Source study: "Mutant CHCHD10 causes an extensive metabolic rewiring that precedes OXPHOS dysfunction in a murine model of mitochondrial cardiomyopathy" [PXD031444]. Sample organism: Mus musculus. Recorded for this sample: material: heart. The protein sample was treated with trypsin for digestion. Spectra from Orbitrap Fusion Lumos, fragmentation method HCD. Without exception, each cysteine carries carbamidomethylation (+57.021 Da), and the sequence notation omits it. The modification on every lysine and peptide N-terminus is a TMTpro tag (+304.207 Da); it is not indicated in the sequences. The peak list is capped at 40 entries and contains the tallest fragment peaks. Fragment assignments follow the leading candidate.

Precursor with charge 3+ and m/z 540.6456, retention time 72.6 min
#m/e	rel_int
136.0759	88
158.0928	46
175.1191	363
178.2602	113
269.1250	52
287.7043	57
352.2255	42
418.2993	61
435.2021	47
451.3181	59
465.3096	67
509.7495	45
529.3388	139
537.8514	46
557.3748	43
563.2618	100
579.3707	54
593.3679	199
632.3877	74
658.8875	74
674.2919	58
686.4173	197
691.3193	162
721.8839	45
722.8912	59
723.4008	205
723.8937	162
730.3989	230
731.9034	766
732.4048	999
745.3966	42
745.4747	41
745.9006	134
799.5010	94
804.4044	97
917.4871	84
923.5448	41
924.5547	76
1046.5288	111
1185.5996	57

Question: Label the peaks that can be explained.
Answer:
175.1191,y1 +R
435.2021,y3 +ME
563.2618,y4 +Q
691.3193,y5 +Q
804.4044,y6 +L
917.4871,y7 +L
1046.5288,y8 +E
418.2993,b1 +I
287.7043,b2^2 +R
352.2255,b3^2 +E
465.3096,b5^2 +LL
529.3388,b6^2 +Q
593.3679,b7^2 +Q
658.8875,b8^2 +M
158.0928,y1-17
674.2919,y5-17
1185.5996,y9-17
557.3748,b2-17
686.4173,b3-17
799.5010,b4-17

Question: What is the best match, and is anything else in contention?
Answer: IRELLQQMER, probability 99%

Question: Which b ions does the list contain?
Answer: b1, b2, b3, b5, b6, b7 and b8.

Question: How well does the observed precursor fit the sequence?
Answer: Computed m/z 540.6456, giving 0.0 ppm error.

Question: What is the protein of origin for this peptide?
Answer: Glutathione S-transferase LANCL1 (Lancl1, O89112), residues 40 to 49.